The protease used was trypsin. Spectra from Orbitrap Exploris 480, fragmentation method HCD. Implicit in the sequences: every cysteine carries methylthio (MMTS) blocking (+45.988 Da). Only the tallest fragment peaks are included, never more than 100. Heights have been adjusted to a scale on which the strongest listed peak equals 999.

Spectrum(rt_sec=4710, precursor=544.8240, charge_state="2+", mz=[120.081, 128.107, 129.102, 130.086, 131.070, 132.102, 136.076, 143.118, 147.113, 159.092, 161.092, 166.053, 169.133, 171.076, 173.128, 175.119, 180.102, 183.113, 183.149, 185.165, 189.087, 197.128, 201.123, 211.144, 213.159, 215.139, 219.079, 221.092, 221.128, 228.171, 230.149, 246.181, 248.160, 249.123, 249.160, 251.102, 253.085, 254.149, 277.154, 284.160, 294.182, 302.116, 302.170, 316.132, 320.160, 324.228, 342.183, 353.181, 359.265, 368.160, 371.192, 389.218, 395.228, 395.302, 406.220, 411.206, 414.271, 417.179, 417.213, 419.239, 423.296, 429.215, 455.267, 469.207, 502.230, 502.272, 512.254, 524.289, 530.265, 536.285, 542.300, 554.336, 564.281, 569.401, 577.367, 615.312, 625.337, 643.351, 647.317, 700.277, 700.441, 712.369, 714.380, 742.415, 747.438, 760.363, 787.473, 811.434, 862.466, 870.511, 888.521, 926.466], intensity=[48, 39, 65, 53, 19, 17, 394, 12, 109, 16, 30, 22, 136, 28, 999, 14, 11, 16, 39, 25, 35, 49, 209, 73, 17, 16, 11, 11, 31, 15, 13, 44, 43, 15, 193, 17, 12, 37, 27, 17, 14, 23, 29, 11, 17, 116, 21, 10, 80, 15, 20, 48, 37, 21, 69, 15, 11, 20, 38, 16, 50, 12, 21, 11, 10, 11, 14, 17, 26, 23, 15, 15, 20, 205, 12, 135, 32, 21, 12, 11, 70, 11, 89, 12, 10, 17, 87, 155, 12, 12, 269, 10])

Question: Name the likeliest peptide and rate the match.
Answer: SITSMPILVK
ID confidence: confident, 99%

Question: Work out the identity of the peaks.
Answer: y1-H2O (129.102); y1-NH3 (130.086); y1 (147.113); TS-CO internal (161.092); TS-H2O internal (171.076); a2 (173.128); b2-H2O (183.113); PI-CO internal (183.149); LV-CO internal (185.165); TS internal (189.087); IT-H2O internal (197.128); b2 (201.123); PI internal (211.144); LV internal (213.159); IT internal (215.139); SM internal (219.079); y2-H2O (228.171); y2 (246.181); b3-H2O (284.160); b3 (302.170); SMP internal (316.132); PIL internal (324.228); MPI internal (342.183); y3 (359.265); b4-H2O (371.192); TSMP internal (417.179); PILV internal (423.296); SMPI internal (429.215); MPIL internal (455.267); b5-H2O (502.230); y5 (569.401); y6 (700.441); b7-H2O (712.369); y7 (787.473); y8-H2O (870.511); y8 (888.521)

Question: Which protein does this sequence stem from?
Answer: (S)-2-hydroxy-acid oxidase (Mp_1g01210, A0AAF6AK88), residues 226 to 235 (not unique: other genes encoding it, 1).

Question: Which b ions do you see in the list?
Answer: b2 and b3.

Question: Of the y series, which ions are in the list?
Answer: y1, y2, y3, y5, y6, y7 and y8.

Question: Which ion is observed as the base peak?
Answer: The annotation at m/z 173.128 is a2, which stands for the first 2 residues (SI), charge 1+, minus CO.